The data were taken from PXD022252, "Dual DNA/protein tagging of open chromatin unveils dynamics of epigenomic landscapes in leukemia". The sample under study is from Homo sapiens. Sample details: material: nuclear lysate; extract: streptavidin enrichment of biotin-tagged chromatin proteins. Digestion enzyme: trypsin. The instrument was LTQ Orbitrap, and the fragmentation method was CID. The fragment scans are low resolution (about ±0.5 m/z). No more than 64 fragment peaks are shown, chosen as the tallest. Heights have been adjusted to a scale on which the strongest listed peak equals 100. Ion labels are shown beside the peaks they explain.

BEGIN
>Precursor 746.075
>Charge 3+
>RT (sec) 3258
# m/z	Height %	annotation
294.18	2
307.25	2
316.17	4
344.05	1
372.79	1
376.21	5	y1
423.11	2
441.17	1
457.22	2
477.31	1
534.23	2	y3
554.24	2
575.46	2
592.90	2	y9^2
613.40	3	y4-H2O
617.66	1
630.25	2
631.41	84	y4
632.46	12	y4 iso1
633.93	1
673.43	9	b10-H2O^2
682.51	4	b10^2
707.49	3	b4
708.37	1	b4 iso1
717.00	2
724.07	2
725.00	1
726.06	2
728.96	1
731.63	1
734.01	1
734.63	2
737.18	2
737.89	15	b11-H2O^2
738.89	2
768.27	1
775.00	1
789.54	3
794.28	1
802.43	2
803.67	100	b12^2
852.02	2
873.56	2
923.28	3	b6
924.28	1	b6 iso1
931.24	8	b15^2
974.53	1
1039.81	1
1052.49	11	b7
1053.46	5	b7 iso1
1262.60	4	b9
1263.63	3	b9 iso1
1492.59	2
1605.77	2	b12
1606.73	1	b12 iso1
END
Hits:
1) (+229.16)-NLSYSEEPITEIPGTK(+229.16)	almost certain, 99%
Calculated monoisotopic mass: 2235.2040 Da; Cleavages seen: 8 of 15; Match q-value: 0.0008; From protein: Thiopurine S-methyltransferase (TPMT, P51580); Taxon: Homo sapiens; Precursor neutral mass: 2235.203 Da; Peptide ends: one end was not made by the enzyme; Order not fixed by the main ion series: N1-Y4, S5-E6, P8-I9, E11-I12, G14-T15